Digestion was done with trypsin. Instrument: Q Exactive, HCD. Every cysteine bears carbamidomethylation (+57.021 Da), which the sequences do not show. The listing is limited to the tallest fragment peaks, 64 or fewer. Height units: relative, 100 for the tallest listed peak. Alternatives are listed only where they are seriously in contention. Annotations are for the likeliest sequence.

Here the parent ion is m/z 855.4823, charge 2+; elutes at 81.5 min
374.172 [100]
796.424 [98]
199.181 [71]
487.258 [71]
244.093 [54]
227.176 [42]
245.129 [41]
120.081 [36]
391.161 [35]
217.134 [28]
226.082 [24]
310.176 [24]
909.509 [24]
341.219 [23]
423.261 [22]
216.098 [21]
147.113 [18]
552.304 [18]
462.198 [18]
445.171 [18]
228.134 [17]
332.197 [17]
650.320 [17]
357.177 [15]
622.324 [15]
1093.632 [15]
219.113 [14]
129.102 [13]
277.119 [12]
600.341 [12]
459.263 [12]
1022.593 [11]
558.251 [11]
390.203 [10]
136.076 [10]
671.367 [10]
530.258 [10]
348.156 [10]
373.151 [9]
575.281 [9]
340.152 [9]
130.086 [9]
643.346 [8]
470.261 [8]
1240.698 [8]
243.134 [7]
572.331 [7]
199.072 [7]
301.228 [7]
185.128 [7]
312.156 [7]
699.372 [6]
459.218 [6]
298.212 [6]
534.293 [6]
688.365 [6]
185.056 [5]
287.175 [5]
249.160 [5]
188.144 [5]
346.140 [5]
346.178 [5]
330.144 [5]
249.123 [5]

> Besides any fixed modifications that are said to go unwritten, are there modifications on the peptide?
None.

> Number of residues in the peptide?
Peptide length = 14 residues.

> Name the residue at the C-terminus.
K (lysine).

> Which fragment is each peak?
y1 147.113; y2 310.176; y3 423.261; y4 552.304; y5 699.372; y6 796.424; y7 909.509; y8 1022.593; y9 1093.632; y10 1240.698; b2 227.176; b3 341.219; b4 470.261; b6 688.365; y1-18 129.102; y1-17 130.086; y4-18 534.293; a2 199.181; int(ALL) 298.212; int(EFA-18) 330.144; int(FAL) 332.197; int(EFA) 348.156; int(LNE) 357.177; int(NEF-18) 373.151; int(PFE) 374.172; int(FEL) 390.203; int(NEF) 391.161; int(NEFA) 462.198; int(LPFE) 487.258; int(PFELY) 650.320; immonium F 120.081; immonium Y 136.076

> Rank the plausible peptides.
LLNEFALLPFELYK [very strong, 99%]

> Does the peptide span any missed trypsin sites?
No missed cleavages.

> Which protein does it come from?
N-acetyltransferase domain-containing protein (TDE_1481, Q73MM7), residues 14 to 27.

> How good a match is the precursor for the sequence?
Against the calculated m/z of 855.4793, the error is +3.5 ppm.